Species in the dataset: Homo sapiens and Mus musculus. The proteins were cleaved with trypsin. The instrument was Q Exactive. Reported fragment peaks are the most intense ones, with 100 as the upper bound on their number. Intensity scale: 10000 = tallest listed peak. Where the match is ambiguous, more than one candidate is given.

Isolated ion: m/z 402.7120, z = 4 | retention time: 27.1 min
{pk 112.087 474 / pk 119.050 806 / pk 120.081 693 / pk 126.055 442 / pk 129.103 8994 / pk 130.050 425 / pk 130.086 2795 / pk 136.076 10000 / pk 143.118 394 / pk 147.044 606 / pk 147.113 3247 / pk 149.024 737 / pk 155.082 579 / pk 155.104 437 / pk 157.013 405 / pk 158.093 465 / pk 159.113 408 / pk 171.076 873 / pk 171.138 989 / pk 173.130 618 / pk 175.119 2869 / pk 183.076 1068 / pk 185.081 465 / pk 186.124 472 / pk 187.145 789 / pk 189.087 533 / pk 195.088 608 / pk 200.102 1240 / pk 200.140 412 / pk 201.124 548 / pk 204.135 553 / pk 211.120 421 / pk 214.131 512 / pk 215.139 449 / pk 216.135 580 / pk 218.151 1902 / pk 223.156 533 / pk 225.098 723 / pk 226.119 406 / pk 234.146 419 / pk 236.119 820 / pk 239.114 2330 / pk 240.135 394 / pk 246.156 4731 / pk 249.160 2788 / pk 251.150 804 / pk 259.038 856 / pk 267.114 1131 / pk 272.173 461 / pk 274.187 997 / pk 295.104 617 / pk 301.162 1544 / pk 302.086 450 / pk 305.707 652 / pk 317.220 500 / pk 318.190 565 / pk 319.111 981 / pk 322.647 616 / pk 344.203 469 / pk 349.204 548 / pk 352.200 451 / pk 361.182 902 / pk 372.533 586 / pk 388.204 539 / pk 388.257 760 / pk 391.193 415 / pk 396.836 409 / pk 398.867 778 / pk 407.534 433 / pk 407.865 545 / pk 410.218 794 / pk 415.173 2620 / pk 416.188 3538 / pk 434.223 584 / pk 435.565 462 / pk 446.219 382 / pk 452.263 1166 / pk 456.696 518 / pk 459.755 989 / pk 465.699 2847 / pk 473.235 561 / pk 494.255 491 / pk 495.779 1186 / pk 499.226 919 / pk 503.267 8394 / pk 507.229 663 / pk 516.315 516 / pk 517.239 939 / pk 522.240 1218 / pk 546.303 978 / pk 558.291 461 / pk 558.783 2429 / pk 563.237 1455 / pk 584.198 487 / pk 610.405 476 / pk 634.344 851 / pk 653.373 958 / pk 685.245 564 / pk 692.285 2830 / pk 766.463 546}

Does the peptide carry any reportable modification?
The answer is yes: deamidation on N4.

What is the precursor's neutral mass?
1606.819 Da [(m/z − 1.00728) × 4].

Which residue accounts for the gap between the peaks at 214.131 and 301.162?
The gap equals 87.031 and corresponds to serine (S), which has a residue mass of 87.032.

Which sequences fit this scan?
RGSN(deam)TTSHLHQAVAK [99%]

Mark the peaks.
* 112.087 = imm(R-NH3)
* 129.103 = y1-H2O+
* 130.086 = y1-NH3+
* 147.113 = y1+
* 159.113 = y3++
* 200.140 = y2-H2O+
* 201.124 = y2-NH3+
* 214.131 = b2+
* 218.151 = y2+
* 301.162 = b3+
* 317.220 = y3+
* 388.257 = y4+
* 407.534 = b11+++
* 407.865 = b11+++ M+1
* 416.188 = b4+
* 452.263 = y8++
* 495.779 = y9++
* 499.226 = b5-H2O+
* 516.315 = y5+
* 517.239 = b5+
* 546.303 = y10++
* 653.373 = y6+
* 766.463 = y7+

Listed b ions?
b2, b3, b4, b5 and b11.

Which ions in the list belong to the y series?
y1, y2, y3, y4, y5, y6, y7, y8, y9 and y10.

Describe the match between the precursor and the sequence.
Taking 402.7117 as the calculated m/z, the error equals +0.8 ppm.